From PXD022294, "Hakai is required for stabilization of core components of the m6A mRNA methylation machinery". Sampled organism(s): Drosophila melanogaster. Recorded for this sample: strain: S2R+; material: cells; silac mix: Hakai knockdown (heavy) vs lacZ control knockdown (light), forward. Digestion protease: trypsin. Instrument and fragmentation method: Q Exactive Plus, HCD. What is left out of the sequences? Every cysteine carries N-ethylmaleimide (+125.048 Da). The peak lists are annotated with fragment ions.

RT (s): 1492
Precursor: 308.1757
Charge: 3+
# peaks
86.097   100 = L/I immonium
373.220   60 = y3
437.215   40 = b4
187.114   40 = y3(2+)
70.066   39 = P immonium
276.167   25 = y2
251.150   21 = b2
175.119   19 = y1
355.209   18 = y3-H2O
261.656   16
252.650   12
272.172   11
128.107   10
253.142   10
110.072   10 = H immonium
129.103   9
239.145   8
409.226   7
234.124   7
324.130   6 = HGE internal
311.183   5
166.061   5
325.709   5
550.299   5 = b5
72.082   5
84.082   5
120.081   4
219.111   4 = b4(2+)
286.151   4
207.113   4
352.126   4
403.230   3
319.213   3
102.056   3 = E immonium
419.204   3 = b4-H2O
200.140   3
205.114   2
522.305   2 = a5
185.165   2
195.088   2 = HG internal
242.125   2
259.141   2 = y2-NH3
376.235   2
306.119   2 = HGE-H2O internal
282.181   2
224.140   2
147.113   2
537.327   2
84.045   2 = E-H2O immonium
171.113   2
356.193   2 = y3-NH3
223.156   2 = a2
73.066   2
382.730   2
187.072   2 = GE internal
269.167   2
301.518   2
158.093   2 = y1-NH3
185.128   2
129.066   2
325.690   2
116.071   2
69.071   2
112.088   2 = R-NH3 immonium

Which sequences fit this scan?
IHGELPTR
Confidence: 0.99

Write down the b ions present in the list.
b2, b4 and b5.